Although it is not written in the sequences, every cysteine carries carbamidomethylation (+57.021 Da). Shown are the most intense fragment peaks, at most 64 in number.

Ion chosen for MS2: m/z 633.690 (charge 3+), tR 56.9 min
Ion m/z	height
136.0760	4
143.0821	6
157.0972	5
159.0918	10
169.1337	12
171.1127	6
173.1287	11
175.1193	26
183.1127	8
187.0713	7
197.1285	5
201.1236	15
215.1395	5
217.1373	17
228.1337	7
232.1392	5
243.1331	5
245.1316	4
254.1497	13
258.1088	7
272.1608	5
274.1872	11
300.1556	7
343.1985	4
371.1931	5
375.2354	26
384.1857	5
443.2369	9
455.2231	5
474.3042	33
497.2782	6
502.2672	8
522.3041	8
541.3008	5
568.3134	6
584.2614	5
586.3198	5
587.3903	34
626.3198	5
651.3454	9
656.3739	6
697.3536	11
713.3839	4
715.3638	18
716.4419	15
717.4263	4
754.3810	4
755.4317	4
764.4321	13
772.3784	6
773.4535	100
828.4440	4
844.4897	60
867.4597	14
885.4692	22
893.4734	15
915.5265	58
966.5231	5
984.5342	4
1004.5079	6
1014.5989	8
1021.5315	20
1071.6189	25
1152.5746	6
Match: LSAATAAEIGVAAGELVTVR (prob. 99%)
Molecular formula: C82H143N23O28; Explained intensity: 72%; Bonds covered: 15 of 19; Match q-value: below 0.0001; Source protein: NADH-quinone oxidoreductase (nuoG, Q0RRW2); Residues: 746-765; Species: Frankia alni; Residues whose order the peaks leave open: L1-S2, T5-A7, G14-E15
Peaks accounted for:
int. AA	143.0821
int. GV	157.0972
int. IG	171.1127
a2	173.1287
y1	175.1193
b2-H2O	183.1127
int. GE	187.0713
b2	201.1236
int. EI-CO	215.1395
int. GVA	228.1337
int. EI	243.1331
b3-H2O	254.1497
int. AGE	258.1088
b3	272.1608
y2	274.1872
int. EIG	300.1556
b4	343.1985
int. AEIG	371.1931
y3	375.2354
y4	474.3042
b7-H2O	568.3134
b7	586.3198
y5	587.3903
b8-H2O	697.3536
b8	715.3638
y7	773.4535
b9	828.4440
y8	844.4897
b10-H2O	867.4597
b10	885.4692
y9	915.5265
b11-H2O	966.5231
b11	984.5342
y10	1014.5989
y11	1071.6189
Probable co-eluting peptide: IMQELESLFR [z=2] - b2 245.1316, y4 522.3041, y5 651.3454, y6 764.4321, y7 893.4734, y8 1021.5315, y9 1152.5746

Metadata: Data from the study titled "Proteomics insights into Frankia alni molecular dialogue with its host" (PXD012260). The sample was obtained from Frankia alni ACN14a. Recorded for this sample: strain: ACN14a. Peptides were generated by digestion with trypsin. Spectra from Q Exactive.